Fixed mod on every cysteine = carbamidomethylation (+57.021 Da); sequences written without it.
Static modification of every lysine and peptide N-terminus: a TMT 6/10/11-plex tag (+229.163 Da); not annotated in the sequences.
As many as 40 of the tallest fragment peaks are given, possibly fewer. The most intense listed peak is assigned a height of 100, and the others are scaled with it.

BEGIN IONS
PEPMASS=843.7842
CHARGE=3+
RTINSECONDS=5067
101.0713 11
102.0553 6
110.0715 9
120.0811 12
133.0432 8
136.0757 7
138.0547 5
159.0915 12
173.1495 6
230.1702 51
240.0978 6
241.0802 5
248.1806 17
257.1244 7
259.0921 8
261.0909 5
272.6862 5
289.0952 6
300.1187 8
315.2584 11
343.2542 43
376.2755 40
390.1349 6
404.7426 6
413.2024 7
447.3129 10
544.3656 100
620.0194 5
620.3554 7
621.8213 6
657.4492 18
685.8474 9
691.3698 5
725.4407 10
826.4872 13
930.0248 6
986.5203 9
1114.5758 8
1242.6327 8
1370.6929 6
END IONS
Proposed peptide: LPPSTTCQQQMEELLPAK (confident)
Modified residues: only the fixed ones
Chemical formula: C104[13C]8H187N25[15N]2O34S2
Calculated monoisotopic mass: 2528.3384 Da
Intensity explained: 75%
Backbone bonds with an ion: 11 of 17
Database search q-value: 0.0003
Neutral mass: 2528.331 Da
Ion assignments: 376.28 (y_1), 447.31 (y_2), 544.37 (y_3), 272.69 (y_3²⁺), 657.45 (y_4), 343.25 (b_1), 725.44 (b_5), 826.49 (b_6), 986.52 (b_7), 1114.58 (b_8), 1242.63 (b_9), 1370.69 (b_10), 315.26 (a_1), 241.08 (EE-H2O internal), 257.12 (QQ internal), 259.09 (EE internal), 261.09 (ME internal), 289.10 (CQ internal), 390.13 (MEE internal), 101.07 (immonium Q), 102.06 (immonium E), 133.04 (immonium C(cam)), 230.17 (tag ion)

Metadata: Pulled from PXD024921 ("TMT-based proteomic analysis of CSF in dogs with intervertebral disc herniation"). The sample was obtained from Canis lupus familiaris. CSF proteins (35 µg) reduced, alkylated, acetone-precipitated, trypsin-digested, TMT 10-plex labelled with pooled internal standard (131); nano-LC on 50 cm PepMap C18, 120 min gradient, Q Exactive Plus positive DDA Top8. The sample: material: cerebrospinal fluid; multiplexed groups: intervertebral disc herniation and healthy control, with pooled internal standard. Digestion protease: trypsin. Instrument | Q Exactive Plus.